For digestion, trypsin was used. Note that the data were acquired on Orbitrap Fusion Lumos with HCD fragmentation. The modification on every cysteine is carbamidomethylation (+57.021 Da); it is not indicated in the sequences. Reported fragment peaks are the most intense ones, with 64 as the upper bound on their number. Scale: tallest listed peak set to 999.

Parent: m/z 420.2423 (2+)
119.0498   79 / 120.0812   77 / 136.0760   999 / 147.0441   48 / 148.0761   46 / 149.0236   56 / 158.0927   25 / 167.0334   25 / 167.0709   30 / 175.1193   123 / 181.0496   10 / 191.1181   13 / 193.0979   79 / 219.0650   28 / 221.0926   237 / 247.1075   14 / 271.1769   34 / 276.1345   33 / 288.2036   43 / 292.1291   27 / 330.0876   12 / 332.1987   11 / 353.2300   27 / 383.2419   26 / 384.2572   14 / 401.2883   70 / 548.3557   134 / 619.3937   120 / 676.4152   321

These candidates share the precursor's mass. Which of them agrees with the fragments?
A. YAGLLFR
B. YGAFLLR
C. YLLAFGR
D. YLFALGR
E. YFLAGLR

Candidate B, YGAFLLR. Matched b and y ions stand at 4 for A, 8 for B, 2 for C, 2 for D and 3 for E.

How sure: 99%
What each peak is:
| m/z | ion |
|---|---|
| 175.1193 | y1 |
| 288.2036 | y2 |
| 401.2883 | y3 |
| 548.3557 | y4 |
| 619.3937 | y5 |
| 676.4152 | y6 |
| 221.0926 | b2 |
| 292.1291 | b3 |
| 158.0927 | y1-17 |
| 271.1769 | y2-17 |
| 384.2572 | y3-17 |
| 193.0979 | a2 |
| 276.1345 | int GAF |
| 332.1987 | int AFL |
| 120.0812 | imm. F |
| 136.0760 | imm. Y |